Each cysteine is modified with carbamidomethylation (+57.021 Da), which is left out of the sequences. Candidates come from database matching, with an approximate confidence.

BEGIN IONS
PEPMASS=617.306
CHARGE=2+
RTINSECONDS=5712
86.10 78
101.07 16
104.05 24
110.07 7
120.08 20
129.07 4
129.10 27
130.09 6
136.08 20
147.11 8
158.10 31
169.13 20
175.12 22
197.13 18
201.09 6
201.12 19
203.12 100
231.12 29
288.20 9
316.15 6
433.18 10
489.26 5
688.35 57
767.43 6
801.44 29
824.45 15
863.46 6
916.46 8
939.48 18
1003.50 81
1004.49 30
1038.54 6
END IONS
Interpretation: MVSDIAGAWQR (prob. 0.99)
Modified residues: none
Molecular formula: C53H84N16O16S
Calculated mass: 1232.5972 Da
Explained intensity: 63%
Protein match: Alpha-actinin-2 (Actn2, Q9JI91)
Protein positions: 367-377
Species: Mus musculus
Observed mass: 1232.597 Da
Marked peaks: y1 +R (175.12); y3 +WQ (489.26); y6 +AGA (688.35); y7 +I (801.44); y8 +D (916.46); y9 +S (1003.50); b2 +MV (231.12); b4 +SD (433.18); a2 (203.12); internal AG (129.07); internal SDI (316.15); immonium L/I (86.10); immonium Q (101.07); immonium M (104.05)

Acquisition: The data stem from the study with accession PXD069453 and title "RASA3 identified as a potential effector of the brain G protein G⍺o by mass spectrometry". The biological source of the sample is Mus musculus. Sample details: material: whole brain lysate immunoprecipitate; treatment: anti-Gαo IP, GTPγS; dose: 100 µM nucleotide; extract: gel plug in-gel tryptic digest. Cleaved with trypsin. Measured on Q Exactive Plus.